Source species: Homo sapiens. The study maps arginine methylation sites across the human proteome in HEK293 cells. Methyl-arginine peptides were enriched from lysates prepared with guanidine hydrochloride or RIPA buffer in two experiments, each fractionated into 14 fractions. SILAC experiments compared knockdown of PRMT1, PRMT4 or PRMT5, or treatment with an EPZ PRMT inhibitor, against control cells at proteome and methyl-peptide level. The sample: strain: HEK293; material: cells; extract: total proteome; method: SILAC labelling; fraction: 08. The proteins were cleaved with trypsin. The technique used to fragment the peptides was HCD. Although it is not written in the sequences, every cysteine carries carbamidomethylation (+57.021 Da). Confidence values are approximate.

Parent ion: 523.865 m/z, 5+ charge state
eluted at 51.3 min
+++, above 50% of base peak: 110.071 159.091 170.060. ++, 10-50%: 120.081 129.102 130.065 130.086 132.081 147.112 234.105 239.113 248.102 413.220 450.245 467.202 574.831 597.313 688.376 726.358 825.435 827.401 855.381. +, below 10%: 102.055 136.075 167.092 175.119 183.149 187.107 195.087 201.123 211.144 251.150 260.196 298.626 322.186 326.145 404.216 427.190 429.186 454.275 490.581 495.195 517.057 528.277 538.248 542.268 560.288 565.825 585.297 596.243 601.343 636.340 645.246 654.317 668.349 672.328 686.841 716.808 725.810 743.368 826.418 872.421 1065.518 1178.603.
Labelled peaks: 147.112 is y1 +K; 260.196 is y2 +L; 454.275 is y4 +GH; 601.343 is y5 +F; 688.376 is y6 +S; 825.435 is y7 +H; 413.220 is y7++; 574.831 is y10++ +PLL; 668.349 is y17+++; 672.328 is b17+++; 129.102 is y1-H2O; 130.086 is y1-NH3; 404.216 is y7-H2O++; 565.825 is y10-H2O++; 725.810 is b12-NH3++; 167.092 is int. GH-CO; 183.149 is int. PL-CO; 195.087 is int. GH; 211.144 is int. PL; 239.113 is int. TH; 251.150 is int. LH; 326.145 is int. STH; 427.190 is int. STHT; 429.186 is int. HSFG; 102.055 is immonium E; 110.071 is immonium H; 120.081 is immonium F; 159.091 is immonium W
Rank 1: WSTHTPLDEERDPLLHSFGHLK
Certainty: 90%
Modifications: none; Theoretical neutral mass: 2614.2928 Da; Explained intensity: 52%; Species: Homo sapiens; Neutral mass: 2614.289 Da; Order taken from the database: W1-T5, P6-D12, P13-L15, G19-H20